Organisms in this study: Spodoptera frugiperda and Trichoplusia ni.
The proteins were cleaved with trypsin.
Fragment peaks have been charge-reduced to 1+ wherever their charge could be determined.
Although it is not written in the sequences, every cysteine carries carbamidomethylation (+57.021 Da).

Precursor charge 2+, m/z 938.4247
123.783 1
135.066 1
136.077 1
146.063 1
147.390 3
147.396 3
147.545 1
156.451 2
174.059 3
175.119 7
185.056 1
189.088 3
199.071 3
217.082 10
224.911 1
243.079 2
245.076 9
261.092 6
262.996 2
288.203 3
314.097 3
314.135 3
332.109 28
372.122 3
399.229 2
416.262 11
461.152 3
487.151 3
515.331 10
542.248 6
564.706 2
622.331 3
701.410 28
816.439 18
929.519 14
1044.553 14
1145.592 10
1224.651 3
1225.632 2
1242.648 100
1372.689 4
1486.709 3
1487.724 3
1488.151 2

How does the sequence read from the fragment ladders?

With m/z 938.4247 and charge 2+, the precursor has a neutral mass of 1874.835 Da.

y series, read from the C-terminus, starting from water plus a proton (19.018):
y1 175.119: +156.101 = R
y2 288.203: +113.084 = L/I
y3 416.262: +128.059 = Q
y4 515.331: +99.069 = V
y5 701.410: +186.079 = W
y6 816.439: +115.029 = D
y7 929.519: +113.080 = L/I
y8 1044.553: +115.034 = D
y9 1145.592: +101.039 = T
y10 1242.648: +97.056 = P
y12 1486.709: +244.061 = a gap consistent with D + E
Delta mass, final y ion to intact peptide (MH+): 389.13 = residues not identified by this step

With a proton (1.007) as the starting point, the b ladder from the N-terminus reads:
b1 174.059: +173.052 = M with the terminal +42.01
b2 261.092: +87.033 = S

Across the two ladders, b 261.092 to the complement of y 1486.709: 129.05 = E

From these steps alone: (+42.01)-MSE<244.061>PTDLDWVQLR. Any L could be I.

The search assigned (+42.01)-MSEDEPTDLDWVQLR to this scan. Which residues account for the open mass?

DE accounts for the 244.061 gap (calc. 244.070).
Calculated mass 1874.836 Da; observed 1874.835 Da.

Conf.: 0.99
Peak labels:
a1	146.063
b1	174.059
y1	175.119
internal SE-CO	189.088
internal SE-H2O	199.071
internal SE	217.082
b2-H2O	243.079
internal ED	245.076
b2	261.092
y2	288.203
internal SED-H2O	314.097
internal PTD	314.135
internal SED	332.109
b3-H2O	372.122
y3-NH3	399.229
y3	416.262
internal SEDE	461.152
b4-H2O	487.151
y4	515.331
internal PTDLD	542.248
y5	701.410
y6	816.439
y7	929.519
y8	1044.553
y9	1145.592
y10-H2O	1224.651
y10-NH3	1225.632
y10	1242.648
y12	1486.709
y12 iso1	1487.724